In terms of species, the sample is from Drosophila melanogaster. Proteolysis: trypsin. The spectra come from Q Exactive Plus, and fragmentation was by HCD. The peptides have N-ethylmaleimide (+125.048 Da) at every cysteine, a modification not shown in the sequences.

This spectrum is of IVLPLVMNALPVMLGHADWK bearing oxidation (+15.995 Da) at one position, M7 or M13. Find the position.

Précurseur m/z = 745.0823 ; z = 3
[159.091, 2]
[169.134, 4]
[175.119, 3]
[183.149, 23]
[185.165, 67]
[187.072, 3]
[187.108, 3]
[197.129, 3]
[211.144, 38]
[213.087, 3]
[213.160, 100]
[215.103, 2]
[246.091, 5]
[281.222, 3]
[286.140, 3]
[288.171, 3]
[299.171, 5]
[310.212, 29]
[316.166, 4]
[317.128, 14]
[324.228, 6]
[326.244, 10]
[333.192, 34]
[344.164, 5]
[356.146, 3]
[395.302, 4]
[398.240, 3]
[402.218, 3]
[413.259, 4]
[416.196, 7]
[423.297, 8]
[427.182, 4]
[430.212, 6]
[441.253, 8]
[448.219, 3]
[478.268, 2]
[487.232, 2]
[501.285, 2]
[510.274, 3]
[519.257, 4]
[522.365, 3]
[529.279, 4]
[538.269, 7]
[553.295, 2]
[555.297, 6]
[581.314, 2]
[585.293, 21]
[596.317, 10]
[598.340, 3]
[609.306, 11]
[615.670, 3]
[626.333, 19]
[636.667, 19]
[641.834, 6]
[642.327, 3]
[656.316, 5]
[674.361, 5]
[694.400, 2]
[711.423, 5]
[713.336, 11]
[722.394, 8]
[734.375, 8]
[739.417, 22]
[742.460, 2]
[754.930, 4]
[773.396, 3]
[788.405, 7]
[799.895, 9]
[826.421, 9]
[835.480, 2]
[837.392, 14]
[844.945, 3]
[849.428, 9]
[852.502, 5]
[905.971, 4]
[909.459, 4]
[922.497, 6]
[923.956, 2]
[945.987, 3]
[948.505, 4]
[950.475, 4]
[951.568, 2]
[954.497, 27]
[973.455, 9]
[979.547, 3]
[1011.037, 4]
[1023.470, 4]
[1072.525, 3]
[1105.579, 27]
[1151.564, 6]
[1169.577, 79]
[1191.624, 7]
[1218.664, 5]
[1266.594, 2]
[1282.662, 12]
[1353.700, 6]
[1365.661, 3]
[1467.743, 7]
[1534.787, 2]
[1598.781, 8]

The location is M13: IVLPLVMNALPVM(+15.99)LGHADWK. There is a fit between y10²⁺ at 585.293, y10 at 1169.577 and y11 at 1282.662 and M13, and none between y10²⁺ at 585.293, y10 at 1169.577 and y11 at 1282.662 and M7.

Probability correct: 0.99
Assigned peaks: 159.091: imm(W), 169.134: internal-PV-CO, 183.149: internal-LP-CO, 185.165: a2, 187.072: internal-AD, 197.129: internal-PV, 211.144: internal-LP, 213.160: b2, 246.091: internal-MN, 299.171: internal-NAL, 310.212: internal-VLP, 316.166: y2-NH3, 317.128: internal-MNA, 324.228: internal-LPL, 326.244: b3, 333.192: y2, 344.164: internal-PVM(+15.99), 395.302: a4, 416.196: internal-VMNA, 423.297: b4, 430.212: y3-H2O, 441.253: internal-PLVM, 448.219: y3, 487.232: y8²⁺, 519.257: y4, 553.295: y10-CH4SO²⁺, 555.297: internal-PLVMN, 585.293: y10²⁺, 626.333: internal-PLVMNA, 636.667: y17³⁺, 641.834: y11²⁺, 656.316: y5, 674.361: y18³⁺, 713.336: y6, 734.375: y13²⁺, 799.895: y14²⁺, 826.421: y7, 849.428: y15²⁺, 905.971: y16²⁺, 909.459: y8-CH4SO, 922.497: y17-CH4SO²⁺, 945.987: y17-NH3²⁺, 951.568: b9, 954.497: y17²⁺, 973.455: y8, 1011.037: y18²⁺, 1072.525: y9, 1105.579: y10-CH4SO, 1151.564: y10-H2O, 1169.577: y10, 1218.664: y11-CH4SO, 1282.662: y11, 1353.700: y12, 1467.743: y13, 1534.787: y14-CH4SO, 1598.781: y14